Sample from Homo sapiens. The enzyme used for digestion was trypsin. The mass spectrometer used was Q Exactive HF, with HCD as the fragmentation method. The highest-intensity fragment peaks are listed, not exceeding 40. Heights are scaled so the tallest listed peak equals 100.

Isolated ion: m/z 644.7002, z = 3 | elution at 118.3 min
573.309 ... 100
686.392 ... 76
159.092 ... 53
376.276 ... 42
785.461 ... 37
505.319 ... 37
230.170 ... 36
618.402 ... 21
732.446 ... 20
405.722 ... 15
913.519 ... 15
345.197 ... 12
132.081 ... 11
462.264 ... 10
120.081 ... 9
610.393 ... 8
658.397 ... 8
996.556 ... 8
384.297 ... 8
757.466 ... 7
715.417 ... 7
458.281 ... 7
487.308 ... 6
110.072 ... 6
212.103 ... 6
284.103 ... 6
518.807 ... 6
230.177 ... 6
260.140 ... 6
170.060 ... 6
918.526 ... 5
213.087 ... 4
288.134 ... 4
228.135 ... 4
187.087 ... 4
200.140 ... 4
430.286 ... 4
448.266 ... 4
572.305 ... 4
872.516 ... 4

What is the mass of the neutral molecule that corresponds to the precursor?
From (m/z − 1.00728) × 3 we get 1931.079 Da.

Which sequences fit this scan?
[+229.1629]-DLDLVQTWNLEK[+229.1629]
Est. probability: 0.99

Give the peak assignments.
| m/z | ion |
|---|---|
| 376.276 | y1 +K[+229.1629] |
| 505.319 | y2 +E |
| 618.402 | y3 +L |
| 732.446 | y4 +N |
| 918.526 | y5 +W |
| 345.197 | b1 +[+229.1629]-D |
| 458.281 | b2 +L |
| 573.309 | b3 +D |
| 686.392 | b4 +L |
| 785.461 | b5 +V |
| 913.519 | b6 +Q |
| 487.308 | y2-H2O |
| 715.417 | y4-NH3 |
| 996.556 | b7-H2O |
| 430.286 | a2 |
| 658.397 | a4 |
| 757.466 | a5 |
| 200.140 | int VQ-CO |
| 228.135 | int VQ |
| 260.140 | int TW-CO |
| 288.134 | int TW |
| 159.092 | imm. W |
| 230.170 | whole tag |